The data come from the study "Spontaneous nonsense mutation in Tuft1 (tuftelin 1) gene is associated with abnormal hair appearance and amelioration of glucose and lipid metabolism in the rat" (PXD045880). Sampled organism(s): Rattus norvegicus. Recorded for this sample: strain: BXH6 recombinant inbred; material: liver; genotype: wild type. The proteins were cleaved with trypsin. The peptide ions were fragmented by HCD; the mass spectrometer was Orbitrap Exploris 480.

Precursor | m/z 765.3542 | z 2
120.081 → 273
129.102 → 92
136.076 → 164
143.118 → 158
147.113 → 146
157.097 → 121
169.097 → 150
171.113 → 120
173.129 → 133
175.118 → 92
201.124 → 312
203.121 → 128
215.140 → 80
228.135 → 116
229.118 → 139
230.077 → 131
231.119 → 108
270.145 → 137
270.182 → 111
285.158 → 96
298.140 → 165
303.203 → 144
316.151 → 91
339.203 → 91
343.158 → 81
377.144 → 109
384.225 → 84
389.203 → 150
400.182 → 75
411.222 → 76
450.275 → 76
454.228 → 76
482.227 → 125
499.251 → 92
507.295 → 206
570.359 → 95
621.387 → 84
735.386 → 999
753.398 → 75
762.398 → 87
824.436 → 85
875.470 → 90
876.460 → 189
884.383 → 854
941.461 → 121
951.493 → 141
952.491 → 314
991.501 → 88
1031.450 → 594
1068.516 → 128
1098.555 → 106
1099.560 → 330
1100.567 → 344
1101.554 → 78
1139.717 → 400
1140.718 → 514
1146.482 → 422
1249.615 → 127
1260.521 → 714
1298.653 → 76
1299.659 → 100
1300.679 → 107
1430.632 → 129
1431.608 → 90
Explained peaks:
imm. F: 120.08
a2: 129.10
internal GI-CO: 143.12
y1: 147.11
b2: 157.10
internal GI: 171.11
internal IN: 228.14
internal ND: 230.08
b3: 270.18
internal GIN: 285.16
y3: 303.20
internal NDF: 377.14
b4: 384.23
internal GIND: 400.18
y4: 450.28
b5-NH3: 482.23
b5: 499.25
y5: 507.30
y7: 735.39
y8: 884.38
y9: 1031.45
y10: 1146.48
y11: 1260.52
y13: 1430.63
Candidate sequences:
1. VGINDFC(mmts)PMGFGVK [confident]
Backbone bonds with an ion: 11 of 13 | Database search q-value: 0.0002 | Protein's organism: Rattus norvegicus | Precursor neutral mass: 1528.694 Da | Residues the ladder does not order: P8-M9, G12-V13